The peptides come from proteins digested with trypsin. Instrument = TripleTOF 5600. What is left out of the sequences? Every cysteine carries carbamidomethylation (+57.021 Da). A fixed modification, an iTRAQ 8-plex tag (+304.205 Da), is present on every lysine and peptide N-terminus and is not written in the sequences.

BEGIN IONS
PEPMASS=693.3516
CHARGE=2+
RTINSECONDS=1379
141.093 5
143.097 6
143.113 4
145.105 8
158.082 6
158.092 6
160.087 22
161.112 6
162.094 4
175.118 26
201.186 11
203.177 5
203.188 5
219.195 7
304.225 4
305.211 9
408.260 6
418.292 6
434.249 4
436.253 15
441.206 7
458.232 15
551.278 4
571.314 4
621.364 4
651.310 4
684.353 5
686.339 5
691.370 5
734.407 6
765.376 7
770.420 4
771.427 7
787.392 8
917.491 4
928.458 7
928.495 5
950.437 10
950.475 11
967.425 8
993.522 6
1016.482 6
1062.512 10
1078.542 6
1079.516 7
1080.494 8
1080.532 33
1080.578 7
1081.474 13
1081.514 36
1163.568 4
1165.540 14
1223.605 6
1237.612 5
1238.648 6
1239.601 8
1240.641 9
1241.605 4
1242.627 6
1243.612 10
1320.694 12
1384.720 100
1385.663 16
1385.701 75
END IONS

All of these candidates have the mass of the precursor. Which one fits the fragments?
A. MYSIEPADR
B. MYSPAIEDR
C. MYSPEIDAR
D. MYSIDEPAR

Result: A, MYSIEPADR.

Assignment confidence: high, 99%
Identified fragments:
- 175.118: y1 +R
- 458.232: y4 +PAD
- 787.392: y7 +SIE
- 950.475: y8 +Y
- 436.253: b1 +M
- 686.339: b3 +YS
- 928.458: b5 +IE
- 158.092: y1-NH3
- 441.206: y4-NH3
- 1078.542: b7-H2O
- 408.260: a1
- 571.314: a2
- 684.353: precursor-H2O^2
- 1385.701: precursor
- 305.211: whole tag